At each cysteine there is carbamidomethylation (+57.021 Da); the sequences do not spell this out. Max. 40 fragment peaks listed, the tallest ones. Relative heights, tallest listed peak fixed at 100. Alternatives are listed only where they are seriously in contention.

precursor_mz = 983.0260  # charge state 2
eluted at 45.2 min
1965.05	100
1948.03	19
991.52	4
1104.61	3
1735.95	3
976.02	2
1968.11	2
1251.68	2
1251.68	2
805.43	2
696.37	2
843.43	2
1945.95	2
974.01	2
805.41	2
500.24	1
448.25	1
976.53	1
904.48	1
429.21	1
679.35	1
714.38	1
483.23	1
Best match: QTQAATLFISVKNDGPFK, 99%
PTMs: none | Chemical formula: C89H141N23O27 | Calculated mass: 1964.0367 Da | Mass error: +0.4 ppm | Intensity explained: 79% | Cleavages seen: 9 of 17 | Order not fixed by the main ion series: Q1-T2, Q3-A4, T6-L7, K12-D14, G15-K18
Fragment annotation:
- 448.25: y4
- 805.43: y7
- 904.48: y8
- 991.52: y9
- 1104.61: y10
- 1251.68: y11
- 1735.95: y16
- 429.21: b4
- 500.24: b5
- 714.38: b7
- 696.37: b7-H2O
- 843.43: b8-H2O
- 974.01: precursor-H2O^2
- 1965.05: precursor

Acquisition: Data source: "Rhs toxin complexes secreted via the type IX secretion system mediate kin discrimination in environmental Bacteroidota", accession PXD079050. Source organism: Chryseobacterium nematophagum. Protease: trypsin. MS/MS acquired on timsTOF HT.